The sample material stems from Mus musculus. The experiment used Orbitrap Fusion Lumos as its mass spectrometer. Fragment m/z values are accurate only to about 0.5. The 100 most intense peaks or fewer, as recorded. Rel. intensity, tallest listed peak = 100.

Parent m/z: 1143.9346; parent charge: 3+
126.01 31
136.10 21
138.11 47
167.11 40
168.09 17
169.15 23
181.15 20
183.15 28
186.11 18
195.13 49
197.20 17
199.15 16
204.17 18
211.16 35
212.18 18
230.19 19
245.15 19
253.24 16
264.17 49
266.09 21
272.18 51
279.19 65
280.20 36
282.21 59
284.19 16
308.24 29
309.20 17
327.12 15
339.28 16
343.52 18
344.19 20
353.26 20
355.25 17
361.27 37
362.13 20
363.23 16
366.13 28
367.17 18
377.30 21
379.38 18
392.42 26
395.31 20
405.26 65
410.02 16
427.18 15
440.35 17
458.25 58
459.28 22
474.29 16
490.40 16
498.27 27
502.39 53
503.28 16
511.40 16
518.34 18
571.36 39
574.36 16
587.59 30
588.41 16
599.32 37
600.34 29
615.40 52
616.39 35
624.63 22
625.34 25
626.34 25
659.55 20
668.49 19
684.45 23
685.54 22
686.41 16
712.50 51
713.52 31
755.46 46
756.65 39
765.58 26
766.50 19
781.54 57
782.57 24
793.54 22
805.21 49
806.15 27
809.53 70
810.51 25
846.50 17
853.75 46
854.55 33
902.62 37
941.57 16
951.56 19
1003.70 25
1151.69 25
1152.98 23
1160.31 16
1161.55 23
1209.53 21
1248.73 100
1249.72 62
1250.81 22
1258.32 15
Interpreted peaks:
1248.73 y11
1249.72 y11 M+1
272.18 y2
805.21 b16-H2O^2+ or y15-H3PO4^2+
853.75 b17-H2O^2+ or y16-H3PO4^2+
755.46 y6
902.62 y16^2+
498.27 y4
1151.69 y10
626.34 y5
1161.55 y21^2+
1209.53 y22^2+ or y23-H3PO4^2+
230.19 b2
440.35 b4
941.57 y8
511.40 b5
327.12 b3
1258.32 y23^2+
Top hit: TQPLALPPPPPPPLPLPPPPS[+79.9663]PPLADEQPEPR [0.99]
Modified residues: phosphorylation on S21 | Formula: C158H246N37O46P | Mass error: +1.0 ppm | Cleavages seen: 14 of 31 | Organism: Mus musculus | Precursor neutral mass: 3428.782 Da | Order taken from the database: T1-Q2, L6-P9, P12-L16, P17-S21, P23-L24, A25-D26, P29-E30, P31-R32